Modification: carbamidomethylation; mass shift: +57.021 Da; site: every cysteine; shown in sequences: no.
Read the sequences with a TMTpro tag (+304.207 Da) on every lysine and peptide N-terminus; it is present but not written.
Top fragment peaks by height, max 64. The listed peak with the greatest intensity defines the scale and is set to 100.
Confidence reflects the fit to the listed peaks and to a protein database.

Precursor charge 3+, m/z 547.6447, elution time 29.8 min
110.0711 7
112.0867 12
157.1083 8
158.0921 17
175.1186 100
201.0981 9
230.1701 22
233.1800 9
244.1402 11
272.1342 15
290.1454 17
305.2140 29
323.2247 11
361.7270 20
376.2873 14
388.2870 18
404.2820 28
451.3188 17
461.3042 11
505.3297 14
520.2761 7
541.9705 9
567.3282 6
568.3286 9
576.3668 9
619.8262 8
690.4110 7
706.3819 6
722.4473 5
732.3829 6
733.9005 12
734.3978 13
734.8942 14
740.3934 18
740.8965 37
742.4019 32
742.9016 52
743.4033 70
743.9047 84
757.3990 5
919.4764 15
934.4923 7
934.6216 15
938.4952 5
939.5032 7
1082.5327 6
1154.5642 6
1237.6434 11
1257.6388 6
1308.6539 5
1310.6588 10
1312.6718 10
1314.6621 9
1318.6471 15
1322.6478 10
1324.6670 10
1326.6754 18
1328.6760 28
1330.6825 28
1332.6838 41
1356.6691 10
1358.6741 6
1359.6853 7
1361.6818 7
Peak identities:
- 175.12: y1
- 290.15: y2
- 722.45: y3
- 361.73: y3++
- 1237.64: y8
- 404.28: b1
- 505.33: b2
- 576.37: b3
- 690.41: b4
- 919.48: b6
- 733.90: b8++
- 157.11: y1-H2O
- 158.09: y1-NH3
- 272.13: y2-H2O
- 934.49: y5-NH3
- 376.29: a1
- 541.97: p-NH3+++
- 112.09: R-NH3 immonium
- 305.21: cleaved tag
- 734.40: b8++ isotope
- 734.89: b8++ 2nd isotope
Shortlist:
1. VTANNDKN[+0.9840]R, 0.99
Modified residues: deamidation on N8
Elemental formula: C56[13C]14H119N17[15N]4O23
Calculated monoisotopic mass: 1639.9139 Da
Matched intensity: 34%
Precursor neutral mass: 1639.912 Da
Order taken from the database: N5-D6

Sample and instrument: Organism(s): Homo sapiens. The proteins had been digested by trypsin. Instrument = Orbitrap Exploris 480; fragmentation = HCD.